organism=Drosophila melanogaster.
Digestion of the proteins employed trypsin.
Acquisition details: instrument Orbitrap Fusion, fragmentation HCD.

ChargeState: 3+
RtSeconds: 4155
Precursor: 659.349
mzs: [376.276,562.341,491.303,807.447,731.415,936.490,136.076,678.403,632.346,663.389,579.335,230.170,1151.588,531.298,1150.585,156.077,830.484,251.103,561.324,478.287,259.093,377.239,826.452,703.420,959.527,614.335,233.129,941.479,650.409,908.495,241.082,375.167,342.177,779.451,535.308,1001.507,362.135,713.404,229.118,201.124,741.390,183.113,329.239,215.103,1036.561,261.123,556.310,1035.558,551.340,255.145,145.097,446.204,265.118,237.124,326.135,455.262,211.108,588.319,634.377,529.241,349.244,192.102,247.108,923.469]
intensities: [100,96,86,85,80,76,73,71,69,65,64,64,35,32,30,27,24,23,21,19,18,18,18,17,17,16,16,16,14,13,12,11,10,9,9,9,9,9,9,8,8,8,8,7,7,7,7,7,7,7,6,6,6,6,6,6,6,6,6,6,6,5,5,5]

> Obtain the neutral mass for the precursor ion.
Evaluating 3 × (m/z − 1.00728) gives 1975.025 Da.

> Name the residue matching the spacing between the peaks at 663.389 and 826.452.
The match is tyrosine (Y): gap 163.063, residue mass 163.063.

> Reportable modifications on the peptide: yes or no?
Yes. Reportable: a TMT 6/10/11-plex tag on the N-terminus and a TMT 6/10/11-plex tag on K13.

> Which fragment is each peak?
376.276 y1; 491.303 y2; 562.341 y3; 663.389 y4; 826.452 y5; 941.479 y6; 377.239 b1; 478.287 b2; 579.335 b3; 678.403 b4; 807.447 b5; 936.490 b6; 1035.558 b7; 1150.585 b8; 923.469 y6-H2O; 1151.588 y8-H2O; 561.324 b3-H2O; 349.244 a1; 551.340 a3; 650.409 a4; 779.451 a5; 908.495 a6; 183.113 int(TV-H2O); 201.124 int(TV); 211.108 int(VE-H2O); 215.103 int(VD); 229.118 int(VE); 237.124 int(YT-CO); 241.082 int(EE-H2O); 247.108 int(YT-H2O); 259.093 int(EE); 265.118 int(YT); 136.076 Imm-Y; 230.170 cleaved tag; 1036.561 b7 13C

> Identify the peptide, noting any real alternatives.
  [TMT6plex]-FTTVEEVDYTADK[TMT6plex] (confidence 99%)